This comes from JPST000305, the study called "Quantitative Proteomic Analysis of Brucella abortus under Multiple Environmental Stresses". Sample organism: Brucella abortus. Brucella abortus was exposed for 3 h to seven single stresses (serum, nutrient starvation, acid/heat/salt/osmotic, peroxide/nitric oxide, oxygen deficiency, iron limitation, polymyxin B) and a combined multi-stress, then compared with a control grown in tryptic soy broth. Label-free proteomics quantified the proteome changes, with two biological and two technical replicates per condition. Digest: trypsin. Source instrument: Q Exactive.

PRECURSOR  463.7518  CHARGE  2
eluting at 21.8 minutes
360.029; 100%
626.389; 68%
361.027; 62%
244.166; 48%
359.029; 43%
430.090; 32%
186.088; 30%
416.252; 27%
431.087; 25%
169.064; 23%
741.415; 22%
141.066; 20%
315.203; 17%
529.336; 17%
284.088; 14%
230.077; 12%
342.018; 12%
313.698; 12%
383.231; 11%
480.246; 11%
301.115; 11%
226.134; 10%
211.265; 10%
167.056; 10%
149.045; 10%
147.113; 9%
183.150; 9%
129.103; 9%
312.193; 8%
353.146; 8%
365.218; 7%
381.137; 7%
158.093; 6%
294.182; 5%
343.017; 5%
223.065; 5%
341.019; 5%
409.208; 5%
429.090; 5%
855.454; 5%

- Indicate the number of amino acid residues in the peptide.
  Number of residues: 9.

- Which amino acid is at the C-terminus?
  Residue: lysine (K).

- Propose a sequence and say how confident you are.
  ANDPITAPK
Conf.: 0.99

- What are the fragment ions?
  * 129.103 = y1-H2O
* 147.113 = y1
* 158.093 = a2
* 169.064 = b2-NH3
* 186.088 = b2
* 230.077 = internal-ND
* 244.166 = y2
* 284.088 = b3-NH3
* 294.182 = internal-PIT-H2O
* 301.115 = b3
* 312.193 = internal-PIT
* 313.698 = y6^2
* 315.203 = y3
* 381.137 = b4-NH3
* 383.231 = internal-PITA
* 416.252 = y4
* 529.336 = y5
* 626.389 = y6
* 741.415 = y7
* 855.454 = y8